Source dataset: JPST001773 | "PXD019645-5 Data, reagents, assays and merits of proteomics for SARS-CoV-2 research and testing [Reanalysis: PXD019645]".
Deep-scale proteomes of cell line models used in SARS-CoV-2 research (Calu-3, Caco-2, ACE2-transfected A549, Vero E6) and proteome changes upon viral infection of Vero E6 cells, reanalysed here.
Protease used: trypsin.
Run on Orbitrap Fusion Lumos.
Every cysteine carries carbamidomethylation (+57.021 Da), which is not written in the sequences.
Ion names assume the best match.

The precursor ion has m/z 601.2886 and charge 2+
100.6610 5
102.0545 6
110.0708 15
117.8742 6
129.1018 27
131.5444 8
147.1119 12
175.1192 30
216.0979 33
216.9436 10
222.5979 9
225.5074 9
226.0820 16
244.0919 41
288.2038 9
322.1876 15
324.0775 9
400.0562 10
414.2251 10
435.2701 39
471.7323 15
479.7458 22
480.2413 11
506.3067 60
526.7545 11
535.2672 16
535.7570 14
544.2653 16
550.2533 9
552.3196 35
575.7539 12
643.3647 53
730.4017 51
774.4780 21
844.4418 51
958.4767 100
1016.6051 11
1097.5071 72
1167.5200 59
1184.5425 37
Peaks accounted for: {"958.48": "y(8)", "506.31": "y(4)", "643.36": "y(5)", "844.44": "y(7)", "730.40": "y(6)", "244.09": "b(2)", "435.27": "y(3)", "216.10": "a(2)", "175.12": "y(1)", "479.75": "y(8)++", "226.08": "b(2)-H2O", "544.27": "y(9)++", "535.27": "y(9)-H2O++", "110.07": "Imm-H", "322.19": "y(5)++", "535.76": "y(9)-NH3++", "288.20": "y(2)", "102.05": "Imm-E"}
What it could be: {"NENNSHAFIR": "near certain"}
Chemical formula: C50H76N18O17
Calculated mass: 1200.5636 Da
Matched intensity: 59%
Backbone bonds with an ion: 9 of 9
Precursor neutral mass: 1200.563 Da
Residues the ladder does not order: none